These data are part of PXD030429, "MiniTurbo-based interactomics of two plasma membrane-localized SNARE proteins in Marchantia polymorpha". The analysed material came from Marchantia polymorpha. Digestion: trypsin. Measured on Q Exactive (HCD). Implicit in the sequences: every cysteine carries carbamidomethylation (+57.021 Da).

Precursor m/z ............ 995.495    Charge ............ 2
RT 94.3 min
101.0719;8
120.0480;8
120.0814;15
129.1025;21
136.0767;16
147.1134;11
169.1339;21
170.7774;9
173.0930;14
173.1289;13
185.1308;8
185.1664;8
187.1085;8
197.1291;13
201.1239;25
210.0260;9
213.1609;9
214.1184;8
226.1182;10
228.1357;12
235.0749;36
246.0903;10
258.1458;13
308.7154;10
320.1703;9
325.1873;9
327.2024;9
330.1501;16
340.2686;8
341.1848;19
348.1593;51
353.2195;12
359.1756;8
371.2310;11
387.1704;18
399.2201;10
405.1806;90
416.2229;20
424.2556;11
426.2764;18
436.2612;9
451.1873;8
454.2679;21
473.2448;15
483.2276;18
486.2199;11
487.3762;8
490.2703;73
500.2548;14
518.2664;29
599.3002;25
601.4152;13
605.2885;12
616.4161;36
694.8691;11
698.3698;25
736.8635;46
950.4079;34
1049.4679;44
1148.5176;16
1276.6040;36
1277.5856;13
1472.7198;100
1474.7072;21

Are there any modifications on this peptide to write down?
Yes, it has oxidation on M1.

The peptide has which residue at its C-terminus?
Lysine, written K.

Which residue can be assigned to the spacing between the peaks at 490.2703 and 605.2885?
The two peaks differ by 115.0182; this matches aspartate (D), residue mass 115.0269.

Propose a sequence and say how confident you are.
1. M[Oxidation]SLGLPVGAVVNCADNTGAK (prob. 99%)

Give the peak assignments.
y15 = 1472.7198, b4 = 405.1806, y5 = 490.2703, b3 = 348.1593, y15^2 = 736.8635, y10 = 1049.4679, y13 = 1276.6040, b2 = 235.0749, y9 = 950.4079, b5 = 518.2664, y2-NH3 = 201.1239, y1-H2O = 129.1025, b5-CH4SO = 454.2679, internal-PV-CO = 169.1339, b4-CH4SO = 341.1848, b4-H2O = 387.1704, b3-H2O = 330.1501, b5-H2O = 500.2548, y3-NH3 = 258.1458, internal-PV = 197.1291, y6 = 605.2885, internal-VGA = 228.1357, y1 = 147.1134, internal-SLGL = 371.2310, internal-PVGAV = 424.2556, internal-PVGA = 325.1873, internal-VGAV = 327.2024, internal-VN = 214.1184, a1 = 120.0480

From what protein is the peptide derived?
60S ribosomal protein L23 (AXG93_2891s1450, A0A176WLT4), residues 72 to 91; it is shared, with other genes numbering 3.

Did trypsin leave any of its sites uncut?
None were missed.

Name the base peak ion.
Identity of m/z 1472.7198: y15 - the last 15 residues (PVGAVVNCADNTGAK), charge 1+.